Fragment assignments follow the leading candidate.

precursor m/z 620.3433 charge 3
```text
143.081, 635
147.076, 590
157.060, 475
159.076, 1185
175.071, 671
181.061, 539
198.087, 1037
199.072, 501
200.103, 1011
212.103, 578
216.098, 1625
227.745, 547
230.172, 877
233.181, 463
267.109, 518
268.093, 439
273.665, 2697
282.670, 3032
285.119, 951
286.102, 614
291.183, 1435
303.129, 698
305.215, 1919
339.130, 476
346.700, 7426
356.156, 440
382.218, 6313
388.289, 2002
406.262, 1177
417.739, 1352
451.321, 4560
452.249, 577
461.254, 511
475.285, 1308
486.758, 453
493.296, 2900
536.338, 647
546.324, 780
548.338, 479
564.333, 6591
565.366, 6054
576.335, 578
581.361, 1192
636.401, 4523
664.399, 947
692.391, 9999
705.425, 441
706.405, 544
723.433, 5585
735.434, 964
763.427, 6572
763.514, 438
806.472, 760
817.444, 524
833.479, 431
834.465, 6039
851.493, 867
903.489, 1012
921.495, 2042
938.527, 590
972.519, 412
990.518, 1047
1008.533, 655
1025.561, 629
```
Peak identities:
143.081	AA internal
147.076	SS-CO internal
157.060	SS-H2O internal
159.076	SA internal
175.071	SS internal
198.087	SQ-H2O internal
200.103	AQ internal
216.098	SQ internal
285.119	SSQ-H2O internal
303.129	SSQ internal
305.215	intact tag
406.262	b1+
417.739	y5-NH3++
451.321	y1+
461.254	y6-NH3++
475.285	b2-H2O+
493.296	b2+
536.338	a3+
546.324	b3-H2O+
548.338	y2-NH3+
564.333	b3+
565.366	y2+
636.401	y3+
664.399	a4+
692.391	b4+
705.425	y4-H2O+
706.405	y4-NH3+
723.433	y4+
735.434	a5+
763.427	b5+
806.472	a6+
817.444	b6-NH3+
833.479	y5-H2O+
834.465	b6+
851.493	y5+
903.489	b7-H2O+
921.495	b7+
938.527	y6+
990.518	b8-H2O+
1008.533	b8+
1025.561	y7+
Proposed peptide: [+304.2071]-TSAQAASSQSANK[+304.2071]
Confidence in the match: 99%
Chemical formula: C64[13C]14H133N19[15N]4O28
Calculated monoisotopic mass: 1858.0041 Da
Error: +2.1 ppm
Matched intensity: 71%
Bond coverage: 12 of 12
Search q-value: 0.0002
Order not fixed by the main ion series: none

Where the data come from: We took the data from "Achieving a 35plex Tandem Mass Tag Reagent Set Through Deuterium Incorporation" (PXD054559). Sample origin: Homo sapiens. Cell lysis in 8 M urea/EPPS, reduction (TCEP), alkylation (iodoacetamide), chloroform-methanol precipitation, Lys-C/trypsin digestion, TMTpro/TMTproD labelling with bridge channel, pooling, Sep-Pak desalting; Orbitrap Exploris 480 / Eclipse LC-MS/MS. The sample: material: cells. The protease here was trypsin. The technique used to fragment the peptides was HCD.